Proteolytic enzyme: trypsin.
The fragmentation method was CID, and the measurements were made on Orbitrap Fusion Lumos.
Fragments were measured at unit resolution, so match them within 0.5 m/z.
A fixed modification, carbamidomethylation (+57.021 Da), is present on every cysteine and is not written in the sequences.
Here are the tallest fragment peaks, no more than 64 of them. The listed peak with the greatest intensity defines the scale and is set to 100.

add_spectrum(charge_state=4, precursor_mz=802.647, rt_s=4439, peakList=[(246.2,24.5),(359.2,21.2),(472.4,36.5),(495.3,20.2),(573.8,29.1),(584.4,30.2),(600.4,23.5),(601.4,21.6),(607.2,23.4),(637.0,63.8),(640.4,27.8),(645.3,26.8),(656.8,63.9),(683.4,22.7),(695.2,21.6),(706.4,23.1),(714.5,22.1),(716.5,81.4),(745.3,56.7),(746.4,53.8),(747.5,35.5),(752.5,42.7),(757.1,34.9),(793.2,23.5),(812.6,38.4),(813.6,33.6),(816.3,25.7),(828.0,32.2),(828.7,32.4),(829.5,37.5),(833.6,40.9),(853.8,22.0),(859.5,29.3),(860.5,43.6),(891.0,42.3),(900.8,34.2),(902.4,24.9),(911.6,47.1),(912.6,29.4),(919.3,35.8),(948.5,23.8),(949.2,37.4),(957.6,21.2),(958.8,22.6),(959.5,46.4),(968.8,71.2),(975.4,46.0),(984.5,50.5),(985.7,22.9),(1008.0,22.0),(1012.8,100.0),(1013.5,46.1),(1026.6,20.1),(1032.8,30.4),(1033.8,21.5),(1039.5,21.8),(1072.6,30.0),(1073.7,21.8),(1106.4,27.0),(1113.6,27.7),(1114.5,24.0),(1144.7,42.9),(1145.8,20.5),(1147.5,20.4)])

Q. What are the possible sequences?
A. DAVGDRVDGLDAGADDYMVKPFALDELLAR (99%)

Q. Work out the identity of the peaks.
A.
246.2 → y2
472.4 → y4
601.4 → y5
716.5 → y6
829.5 → y7
1144.7 → y10
637.0 → y11(2+)
833.6 → y14(2+)
891.0 → y15(2+)
948.5 → y16(2+)
984.5 → y17(2+)
1012.8 → y18(2+)
1008.0 → y28(3+)
1113.6 → b11
714.5 → b15(2+)
853.8 → b17(2+)
919.3 → b18(2+)
968.8 → b19(2+)
1032.8 → b20(2+)
359.2 → y3 or y6(2+)
656.8 → b14(2+) or y17(3+)
1114.5 → b11+i
1145.8 → y10+i

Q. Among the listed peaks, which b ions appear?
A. b11, b15, b17, b18, b19 and b20.